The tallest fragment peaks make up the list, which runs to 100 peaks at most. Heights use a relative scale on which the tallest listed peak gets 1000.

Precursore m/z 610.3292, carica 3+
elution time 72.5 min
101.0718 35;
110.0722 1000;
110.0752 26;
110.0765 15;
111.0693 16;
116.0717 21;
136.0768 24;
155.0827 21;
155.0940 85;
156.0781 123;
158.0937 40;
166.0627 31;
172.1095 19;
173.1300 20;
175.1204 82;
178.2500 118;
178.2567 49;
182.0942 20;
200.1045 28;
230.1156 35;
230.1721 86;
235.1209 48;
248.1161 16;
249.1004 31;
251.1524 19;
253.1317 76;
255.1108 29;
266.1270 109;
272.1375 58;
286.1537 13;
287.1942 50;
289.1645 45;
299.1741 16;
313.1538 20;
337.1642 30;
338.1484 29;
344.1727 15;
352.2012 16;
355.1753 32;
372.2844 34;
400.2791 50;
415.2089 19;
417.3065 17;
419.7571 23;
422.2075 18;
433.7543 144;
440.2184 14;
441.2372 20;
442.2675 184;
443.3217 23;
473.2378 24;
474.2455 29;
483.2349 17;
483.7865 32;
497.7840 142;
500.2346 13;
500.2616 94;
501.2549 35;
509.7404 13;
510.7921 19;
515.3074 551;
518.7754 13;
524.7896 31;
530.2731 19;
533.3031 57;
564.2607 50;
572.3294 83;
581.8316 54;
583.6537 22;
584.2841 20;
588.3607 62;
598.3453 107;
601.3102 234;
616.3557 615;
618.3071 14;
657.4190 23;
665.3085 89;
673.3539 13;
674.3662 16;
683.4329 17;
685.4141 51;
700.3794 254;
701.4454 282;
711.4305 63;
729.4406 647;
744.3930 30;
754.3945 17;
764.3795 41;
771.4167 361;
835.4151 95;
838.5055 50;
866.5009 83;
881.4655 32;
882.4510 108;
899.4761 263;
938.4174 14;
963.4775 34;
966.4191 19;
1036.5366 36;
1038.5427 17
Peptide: [TMT6plex]-GLDTLHQAVTGAM[Oxidation]NR
P(correct): 0.99
Error: +10.6 ppm
Organism: Desulfitobacterium hafniense
Measured neutral mass: 1827.966 Da
Order taken from the database: G11-M13
Annotated peaks:
m/z 110.0722: immonium H
m/z 729.4406: b5
m/z 616.3557: b4
m/z 515.3074: b3
m/z 771.4167: y8-CH4SO
m/z 701.4454: a5
m/z 899.4761: y9-CH4SO
m/z 700.3794: y7-CH4SO
m/z 601.3102: y6-CH4SO
m/z 433.7543: b6^2
m/z 497.7840: b7^2
m/z 266.1270: internal HQ
m/z 598.3453: b4-H2O
m/z 835.4151: y8
m/z 500.2616: y5-CH4SO
m/z 665.3085: y6
m/z 230.1721: intact tag
m/z 866.5009: b6
m/z 175.1204: y1
m/z 711.4305: b5-H2O
m/z 588.3607: a4
m/z 272.1375: y2-NH3
m/z 533.3031: b8^2
m/z 400.2791: b2
m/z 564.2607: y5
m/z 287.1942: b1
m/z 838.5055: a6
m/z 289.1645: y2
m/z 764.3795: y7
m/z 158.0937: y1-NH3
m/z 1036.5366: y10-CH4SO
m/z 230.1156: internal TGA
m/z 101.0718: immonium Q
m/z 963.4775: y9
m/z 372.2844: a2
m/z 524.7896: b8-NH3^2
m/z 337.1642: internal HQA
m/z 200.1045: internal QA
m/z 473.2378: y9-H2O^2
m/z 172.1095: internal QA-CO
m/z 251.1524: internal LH
m/z 299.1741: internal QAV
m/z 352.2012: internal TLH

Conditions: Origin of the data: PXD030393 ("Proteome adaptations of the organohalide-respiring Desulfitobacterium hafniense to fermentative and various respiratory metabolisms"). This one is from Desulfitobacterium hafniense DCB-2. Experimental condition: strain: DCB-2; material: cells; extract: OFF-Gel peptide fraction; fraction: 10. Enzyme used for proteolysis: trypsin. Acquired on Orbitrap Fusion Lumos with HCD.